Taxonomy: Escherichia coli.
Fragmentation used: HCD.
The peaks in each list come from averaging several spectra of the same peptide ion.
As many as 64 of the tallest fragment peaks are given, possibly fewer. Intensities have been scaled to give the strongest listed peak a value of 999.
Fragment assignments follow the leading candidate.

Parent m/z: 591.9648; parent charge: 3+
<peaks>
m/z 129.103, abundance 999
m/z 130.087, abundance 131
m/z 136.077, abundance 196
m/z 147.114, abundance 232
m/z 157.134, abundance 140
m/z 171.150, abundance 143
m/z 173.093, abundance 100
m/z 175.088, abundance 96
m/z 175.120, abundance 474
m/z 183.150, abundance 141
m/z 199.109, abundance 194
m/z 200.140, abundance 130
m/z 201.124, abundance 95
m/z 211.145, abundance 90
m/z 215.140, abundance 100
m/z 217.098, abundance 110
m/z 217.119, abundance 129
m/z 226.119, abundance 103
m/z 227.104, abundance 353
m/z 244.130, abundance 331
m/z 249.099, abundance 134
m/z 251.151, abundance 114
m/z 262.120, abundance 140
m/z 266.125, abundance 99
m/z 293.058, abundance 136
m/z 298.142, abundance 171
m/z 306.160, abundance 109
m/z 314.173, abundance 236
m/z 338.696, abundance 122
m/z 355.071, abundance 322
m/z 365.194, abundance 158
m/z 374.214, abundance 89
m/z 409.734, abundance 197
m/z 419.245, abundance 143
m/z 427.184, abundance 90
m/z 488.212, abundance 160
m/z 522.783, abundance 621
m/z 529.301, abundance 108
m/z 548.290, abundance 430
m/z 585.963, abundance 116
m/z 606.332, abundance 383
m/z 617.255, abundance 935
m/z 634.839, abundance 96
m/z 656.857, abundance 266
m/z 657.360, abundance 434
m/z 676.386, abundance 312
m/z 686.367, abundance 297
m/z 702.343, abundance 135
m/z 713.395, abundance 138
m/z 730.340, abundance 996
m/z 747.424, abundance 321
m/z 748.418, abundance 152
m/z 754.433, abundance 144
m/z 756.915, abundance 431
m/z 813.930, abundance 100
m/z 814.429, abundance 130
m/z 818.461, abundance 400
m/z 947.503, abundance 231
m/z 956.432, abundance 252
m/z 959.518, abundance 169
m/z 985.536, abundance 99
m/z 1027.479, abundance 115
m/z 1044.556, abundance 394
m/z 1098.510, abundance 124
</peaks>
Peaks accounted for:
y1 175.120
y2 306.160
y3 419.245
y4 548.290
y5 676.386
y5++ 338.696
y6 747.424
y6++ 374.214
y7 818.461
y7++ 409.734
y8 947.503
y9 1044.556
y9++ 522.783
b4 488.212
b5 617.255
b6 730.340
b8 956.432
b9 1027.479
b10 1098.510
y11-H2O++ 634.839
y14-H2O++ 813.930
a6 702.343
parent-H2O+++ 585.963
internal-IP-CO 183.150
internal-PE-CO 199.109
internal-AK 200.140
internal-IP 211.145
internal-PE 227.104
internal-PEA 298.142
y6 isotope 748.418
y14-H2O++ isotope 814.429
Likeliest peptide: ERSDEIPEAAKEIMR
Posterior probability: 0.99
Also possible: n/a
Modifications: none | Molecular formula: C73H124N22O27S | Calculated mass: 1772.8727 Da | Source protein: Met repressor (metJ, P0A8U6) | Position in protein: 80-94 | Taxon: Escherichia coli | Residues the ladder does not order: E1-D4